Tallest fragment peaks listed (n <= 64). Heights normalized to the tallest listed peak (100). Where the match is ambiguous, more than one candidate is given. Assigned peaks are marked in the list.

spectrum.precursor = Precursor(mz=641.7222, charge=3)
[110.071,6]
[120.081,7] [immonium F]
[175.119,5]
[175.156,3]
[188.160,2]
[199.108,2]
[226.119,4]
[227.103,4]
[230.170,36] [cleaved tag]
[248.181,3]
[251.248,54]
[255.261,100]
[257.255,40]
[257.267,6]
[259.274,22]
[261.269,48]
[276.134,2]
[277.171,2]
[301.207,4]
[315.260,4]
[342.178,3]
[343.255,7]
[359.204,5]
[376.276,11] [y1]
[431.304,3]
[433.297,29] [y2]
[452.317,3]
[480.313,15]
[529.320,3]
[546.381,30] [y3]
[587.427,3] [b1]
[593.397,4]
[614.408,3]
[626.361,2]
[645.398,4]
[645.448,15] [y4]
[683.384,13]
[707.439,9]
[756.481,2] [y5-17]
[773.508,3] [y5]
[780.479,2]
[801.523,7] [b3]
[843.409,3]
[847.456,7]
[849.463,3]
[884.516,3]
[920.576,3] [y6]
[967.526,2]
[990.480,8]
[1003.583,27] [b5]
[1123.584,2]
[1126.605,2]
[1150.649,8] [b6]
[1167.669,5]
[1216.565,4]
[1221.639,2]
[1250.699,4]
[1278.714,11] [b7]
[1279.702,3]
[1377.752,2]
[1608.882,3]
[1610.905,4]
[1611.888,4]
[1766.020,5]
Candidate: [+229.1629]-K[+229.1629]VDSDFQVLGK[+229.1629]
Conf.: high
PTMs: a TMT 6/10/11-plex tag on the N-terminus, a TMT 6/10/11-plex tag on K1 and a TMT 6/10/11-plex tag on K11 | Theoretical neutral mass: 1922.1445 Da | Precursor mass error: +0.1 ppm | Intensity explained: 30% | Protein's organism: Mytilus galloprovincialis

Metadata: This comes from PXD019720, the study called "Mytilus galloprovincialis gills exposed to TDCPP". Sampled organism(s): Mytilus galloprovincialis. Sample details: run type: fraction series; material: gills; mixed conditions: control, solvent control (acetone) and TDCPP 10 µg/L at 7 and 28 days; extract: high pH reversed-phase peptide fraction; fraction: fraction 6. Cleaved with trypsin. Note that the instrument was LTQ Orbitrap Elite.